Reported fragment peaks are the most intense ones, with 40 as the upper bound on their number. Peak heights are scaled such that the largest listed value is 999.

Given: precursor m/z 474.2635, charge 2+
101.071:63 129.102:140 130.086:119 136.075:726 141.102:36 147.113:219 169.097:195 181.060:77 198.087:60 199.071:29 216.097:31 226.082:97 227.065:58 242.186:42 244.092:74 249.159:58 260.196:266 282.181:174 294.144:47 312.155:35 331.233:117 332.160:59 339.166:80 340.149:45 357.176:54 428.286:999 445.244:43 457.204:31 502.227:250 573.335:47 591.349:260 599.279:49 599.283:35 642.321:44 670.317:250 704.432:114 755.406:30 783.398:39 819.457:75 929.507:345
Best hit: QDLYPALK
Estimated probability: 0.99
Monoisotopic mass: 946.5124 Da
Precursor error: +0.1 ppm
Bonds covered: 7 of 7
Precursor neutral mass: 946.512 Da
Residues the ladder does not order: none
Fragment ions: 101.071: a1 | 129.102: y1-H2O | 130.086: y1-NH3 | 136.075: imm. Y | 141.102: int PA-CO | 147.113: y1 | 169.097: int PA | 216.097: a2 | 226.082: b2-H2O | 227.065: b2-NH3 | 242.186: y2-H2O | 244.092: b2 | 260.196: y2 | 282.181: int PAL | 331.233: y3 | 332.160: int YPA | 339.166: b3-H2O | 340.149: b3-NH3 | 357.176: b3 | 428.286: y4 | 445.244: int LYPA | 502.227: b4-H2O | 591.349: y5 | 599.283: b5-H2O | 670.317: b6-H2O | 704.432: y6 | 783.398: b7-H2O | 819.457: y7

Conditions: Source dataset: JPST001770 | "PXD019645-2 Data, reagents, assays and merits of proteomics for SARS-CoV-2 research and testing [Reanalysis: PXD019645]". The digestion used trypsin. The peptides were measured on Orbitrap Fusion Lumos.